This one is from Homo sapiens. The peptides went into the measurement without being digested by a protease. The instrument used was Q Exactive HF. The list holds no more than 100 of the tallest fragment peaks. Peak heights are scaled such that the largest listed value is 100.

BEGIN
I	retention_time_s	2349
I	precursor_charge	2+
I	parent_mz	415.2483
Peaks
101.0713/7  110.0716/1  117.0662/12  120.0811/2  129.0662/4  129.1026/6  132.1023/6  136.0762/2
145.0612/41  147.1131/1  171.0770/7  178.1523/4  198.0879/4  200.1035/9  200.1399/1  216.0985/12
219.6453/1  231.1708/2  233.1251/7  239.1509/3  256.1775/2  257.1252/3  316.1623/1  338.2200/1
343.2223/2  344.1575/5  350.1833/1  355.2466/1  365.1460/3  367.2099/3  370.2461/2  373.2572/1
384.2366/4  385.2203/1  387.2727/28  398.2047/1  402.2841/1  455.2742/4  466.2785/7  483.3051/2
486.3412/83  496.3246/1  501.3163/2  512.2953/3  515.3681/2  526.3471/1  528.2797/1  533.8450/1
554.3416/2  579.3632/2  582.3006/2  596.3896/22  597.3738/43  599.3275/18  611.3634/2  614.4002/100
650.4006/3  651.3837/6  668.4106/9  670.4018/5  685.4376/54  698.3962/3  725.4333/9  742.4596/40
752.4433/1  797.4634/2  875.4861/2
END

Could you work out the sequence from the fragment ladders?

The precursor has m/z 415.2483 and charge 2+, which gives a neutral mass of 828.482 Da.

Stepping through the y ions from the C-terminus, beginning from water plus a proton (19.018):
y1 132.1023: +113.0845 = L/I
y2 231.1708: +99.0685 = V
y3 387.2727: +156.1019 = R
y4 486.3412: +99.0685 = V
y5 614.4002: +128.0590 = Q
y6 685.4376: +71.0374 = A
y7 742.4596: +57.0220 = G
Subtract the last y ion from the whole peptide (MH+): 87.03 = S

b series (read from the N-terminus; start 1.007, a proton):
b2 145.0612: +144.0539 = a gap that fits G + S (order open)
b3 216.0985: +71.0373 = A
b4 344.1575: +128.0590 = Q
b6 599.3275: +255.1700 = a gap that fits R + V (order open)
b7 698.3962: +99.0687 = V
Delta (MH+ - H2O - last b): 113.08 = L/I

We match the spectrum to SGAQVRVL, calculated mass 828.482 Da. Note that the steps do not separate L from I.

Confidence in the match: near certain
Peak assignments: 101.0713 (immonium Q), 117.0662 (a2), 129.0662 (GA internal), 132.1023 (y1), 145.0612 (b2), 198.0879 (b3-H2O), 200.1035 (AQ internal), 216.0985 (b3), 231.1708 (y2), 256.1775 (VR internal), 257.1252 (GAQ internal), 316.1623 (a4), 343.2223 (y6++), 344.1575 (b4), 355.2466 (VRV internal), 370.2461 (y3-NH3), 384.2366 (QVR internal), 387.2727 (y3), 455.2742 (AQVR internal), 483.3051 (QVRV internal), 486.3412 (y4), 582.3006 (b6-NH3), 597.3738 (y5-NH3), 599.3275 (b6), 614.4002 (y5), 668.4106 (y6-NH3), 670.4018 (a7), 685.4376 (y6), 698.3962 (b7), 725.4333 (y7-NH3), 742.4596 (y7)